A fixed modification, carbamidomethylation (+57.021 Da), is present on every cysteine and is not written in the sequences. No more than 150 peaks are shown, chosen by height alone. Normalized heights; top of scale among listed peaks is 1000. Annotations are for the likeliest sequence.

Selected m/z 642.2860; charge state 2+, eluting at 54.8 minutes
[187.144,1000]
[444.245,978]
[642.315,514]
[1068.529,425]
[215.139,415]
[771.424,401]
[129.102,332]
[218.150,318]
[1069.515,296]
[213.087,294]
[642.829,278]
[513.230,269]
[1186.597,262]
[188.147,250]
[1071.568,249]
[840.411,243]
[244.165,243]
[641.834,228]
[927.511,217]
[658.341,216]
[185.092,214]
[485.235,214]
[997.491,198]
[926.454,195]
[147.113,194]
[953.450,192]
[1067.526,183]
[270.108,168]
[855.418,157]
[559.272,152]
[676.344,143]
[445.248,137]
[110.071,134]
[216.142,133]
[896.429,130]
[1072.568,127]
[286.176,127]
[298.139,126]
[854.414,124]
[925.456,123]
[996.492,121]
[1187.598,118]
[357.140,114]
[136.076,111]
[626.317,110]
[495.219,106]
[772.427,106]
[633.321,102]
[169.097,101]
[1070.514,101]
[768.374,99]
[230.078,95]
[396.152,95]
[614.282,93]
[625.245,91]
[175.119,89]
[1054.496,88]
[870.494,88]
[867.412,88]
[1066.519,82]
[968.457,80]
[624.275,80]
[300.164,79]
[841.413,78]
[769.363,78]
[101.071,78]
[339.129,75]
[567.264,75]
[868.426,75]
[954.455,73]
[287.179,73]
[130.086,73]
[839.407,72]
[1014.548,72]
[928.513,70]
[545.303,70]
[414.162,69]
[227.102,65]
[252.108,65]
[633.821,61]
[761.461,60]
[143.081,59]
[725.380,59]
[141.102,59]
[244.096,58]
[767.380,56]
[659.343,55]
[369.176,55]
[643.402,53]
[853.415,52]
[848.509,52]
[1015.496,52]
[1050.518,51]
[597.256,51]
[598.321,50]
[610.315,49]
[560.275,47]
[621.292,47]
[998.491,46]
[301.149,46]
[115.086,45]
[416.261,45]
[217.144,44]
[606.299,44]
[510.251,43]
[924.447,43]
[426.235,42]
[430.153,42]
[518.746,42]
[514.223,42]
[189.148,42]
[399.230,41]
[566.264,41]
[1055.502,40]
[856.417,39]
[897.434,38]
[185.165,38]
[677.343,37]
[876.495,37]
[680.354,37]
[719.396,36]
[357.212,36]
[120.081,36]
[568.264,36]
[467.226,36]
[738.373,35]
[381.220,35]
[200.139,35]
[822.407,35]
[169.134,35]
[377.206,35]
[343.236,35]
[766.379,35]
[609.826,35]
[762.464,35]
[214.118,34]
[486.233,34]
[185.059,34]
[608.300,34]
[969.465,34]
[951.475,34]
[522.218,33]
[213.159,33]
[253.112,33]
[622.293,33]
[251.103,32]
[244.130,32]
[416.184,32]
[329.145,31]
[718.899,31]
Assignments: 175.119 = y1 +R, 416.261 = y4 +AAV, 545.303 = y5 +E, 676.344 = y6 +M, 839.407 = y7 +Y, 896.429 = y8 +G, 953.450 = y9 +G, 1054.496 = y10 +T, 230.078 = b2 +DN, 399.230 = y4-NH3, 518.746 = y10-H2O++, 136.076 = imm(Y), 677.343 = y6 isotope, 897.434 = y8 isotope, 954.455 = y9 isotope, 1055.502 = y10 isotope
Ranking:
1. DNTGGYMEAAVR: fairly high
PTMs: none | Backbone bonds with an ion: 8 of 11

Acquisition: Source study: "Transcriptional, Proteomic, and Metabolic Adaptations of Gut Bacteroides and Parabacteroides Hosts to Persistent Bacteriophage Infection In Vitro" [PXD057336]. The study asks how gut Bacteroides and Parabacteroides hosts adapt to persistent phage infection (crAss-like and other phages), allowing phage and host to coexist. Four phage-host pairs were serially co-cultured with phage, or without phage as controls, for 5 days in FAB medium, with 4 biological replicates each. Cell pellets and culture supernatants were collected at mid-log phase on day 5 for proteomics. Proteins were digested with trypsin. Instrument = Orbitrap Exploris 480; fragmentation = HCD.